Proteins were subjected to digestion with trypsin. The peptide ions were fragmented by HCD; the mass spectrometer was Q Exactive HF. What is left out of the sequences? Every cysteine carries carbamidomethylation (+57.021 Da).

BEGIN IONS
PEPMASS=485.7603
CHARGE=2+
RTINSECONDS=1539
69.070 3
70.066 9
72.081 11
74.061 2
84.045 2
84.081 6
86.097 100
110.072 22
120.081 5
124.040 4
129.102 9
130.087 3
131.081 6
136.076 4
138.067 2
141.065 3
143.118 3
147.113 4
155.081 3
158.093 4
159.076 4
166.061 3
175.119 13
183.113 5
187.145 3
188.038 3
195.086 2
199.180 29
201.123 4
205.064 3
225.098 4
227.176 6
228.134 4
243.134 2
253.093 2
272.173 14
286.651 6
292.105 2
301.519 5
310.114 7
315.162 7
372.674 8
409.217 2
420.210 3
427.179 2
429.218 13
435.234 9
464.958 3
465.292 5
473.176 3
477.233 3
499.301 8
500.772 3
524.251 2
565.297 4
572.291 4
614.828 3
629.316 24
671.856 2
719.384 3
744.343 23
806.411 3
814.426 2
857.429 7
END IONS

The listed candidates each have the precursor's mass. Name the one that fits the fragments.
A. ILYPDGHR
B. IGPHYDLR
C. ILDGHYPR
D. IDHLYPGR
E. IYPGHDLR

C, sequence ILDGHYPR. Series b and y, matched ions: 6 for A, 3 for B, 12 for C, 3 for D and 3 for E.

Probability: 0.99
Peak annotations: 175.119 y1 +R; 272.173 y2 +P; 435.234 y3 +Y; 572.291 y4 +H; 286.651 y4²⁺; 629.316 y5 +G; 315.162 y5²⁺; 744.343 y6 +D; 372.674 y6²⁺; 857.429 y7 +L; 429.218 y7²⁺; 227.176 b2 +IL; 158.093 y1-NH3; 420.210 y7-H2O²⁺; 199.180 a2; 195.086 GH internal; 310.114 DGH internal; 473.176 DGHY internal; 70.066 P immonium; 86.097 L/I immonium; 110.072 H immonium; 136.076 Y immonium